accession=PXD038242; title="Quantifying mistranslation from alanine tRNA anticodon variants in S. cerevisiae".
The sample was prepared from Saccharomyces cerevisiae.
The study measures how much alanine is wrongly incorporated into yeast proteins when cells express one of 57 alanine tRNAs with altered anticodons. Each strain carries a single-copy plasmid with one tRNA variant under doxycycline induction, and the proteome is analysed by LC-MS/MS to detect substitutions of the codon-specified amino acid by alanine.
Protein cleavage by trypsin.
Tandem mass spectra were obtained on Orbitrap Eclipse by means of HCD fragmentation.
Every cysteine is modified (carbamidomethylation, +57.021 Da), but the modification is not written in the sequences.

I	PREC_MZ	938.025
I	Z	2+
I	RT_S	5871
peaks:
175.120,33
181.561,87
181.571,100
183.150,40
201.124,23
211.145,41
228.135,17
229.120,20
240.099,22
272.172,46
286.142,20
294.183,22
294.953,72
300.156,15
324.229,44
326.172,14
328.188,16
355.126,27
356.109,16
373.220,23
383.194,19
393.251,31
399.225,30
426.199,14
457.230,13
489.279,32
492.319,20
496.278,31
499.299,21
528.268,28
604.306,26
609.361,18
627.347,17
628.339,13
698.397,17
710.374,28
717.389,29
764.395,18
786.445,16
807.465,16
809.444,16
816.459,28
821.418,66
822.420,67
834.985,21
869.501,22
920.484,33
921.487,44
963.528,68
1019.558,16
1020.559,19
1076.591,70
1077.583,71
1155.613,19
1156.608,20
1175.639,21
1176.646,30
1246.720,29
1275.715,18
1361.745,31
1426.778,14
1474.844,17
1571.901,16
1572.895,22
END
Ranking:
1) VGFPLDK[+42.0106]IFVIDGSK[+42.0106]R | 90%
Modified residues: acetylation on K7 and acetylation on K15
Molecular formula: C88H139N21O24
Theoretical neutral mass: 1874.0302 Da
Backbone bonds with an ion: 9 of 15
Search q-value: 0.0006
Protein match: CAAX prenyl protease 1 (STE24, P47154)
Species: Saccharomyces cerevisiae
Order not shown by the fragments: V1-F3, P4-L5, K7-I8, G13-K15
Peak assignments: 175.120 [y1], 286.142 [int. IDG], 326.172 [int. PLD], 328.188 [int. VID], 399.225 [int. LDK[+42.0106]], 489.279 [y4], 496.278 [int. PLDK[+42.0106]], 604.306 [y5], 609.361 [int. PLDK[+42.0106]I], 717.389 [y6], 786.445 [y13^2], 816.459 [y7], 963.528 [y8], 1246.720 [y10], 1361.745 [y11]